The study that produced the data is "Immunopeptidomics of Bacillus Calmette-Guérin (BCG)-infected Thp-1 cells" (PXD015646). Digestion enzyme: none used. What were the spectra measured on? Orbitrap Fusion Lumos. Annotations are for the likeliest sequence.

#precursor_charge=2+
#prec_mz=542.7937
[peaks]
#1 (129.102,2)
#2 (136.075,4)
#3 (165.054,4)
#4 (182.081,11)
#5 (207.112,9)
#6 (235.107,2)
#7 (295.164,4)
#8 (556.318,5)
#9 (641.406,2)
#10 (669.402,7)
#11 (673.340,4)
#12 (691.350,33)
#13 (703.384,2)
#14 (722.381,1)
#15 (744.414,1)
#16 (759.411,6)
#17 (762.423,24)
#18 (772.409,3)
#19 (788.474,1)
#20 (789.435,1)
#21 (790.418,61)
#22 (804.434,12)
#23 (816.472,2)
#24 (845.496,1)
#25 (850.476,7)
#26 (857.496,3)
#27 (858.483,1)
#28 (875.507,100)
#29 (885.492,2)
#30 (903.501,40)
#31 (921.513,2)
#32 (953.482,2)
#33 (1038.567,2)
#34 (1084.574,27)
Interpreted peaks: 182.081: y1; 295.164: y2; 722.381: y6; 850.476: y7; 235.107: b2; 691.350: b6; 790.418: b7; 903.501: b8; 673.340: b6-H2O; 772.409: b7-H2O; 885.492: b8-H2O; 207.112: a2; 762.423: a7; 875.507: a8; 1084.574: precursor; 136.075: Imm-Y
Candidate sequences:
- SFKRGDVIY [confident, 99%]
Mods: none
Chemical formula: C50H77N13O14
Theoretical neutral mass: 1083.5713 Da
Precursor error: +1.4 ppm
Matched intensity: 86%
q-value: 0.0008
Order not shown by the fragments: S1-F2, R4-D6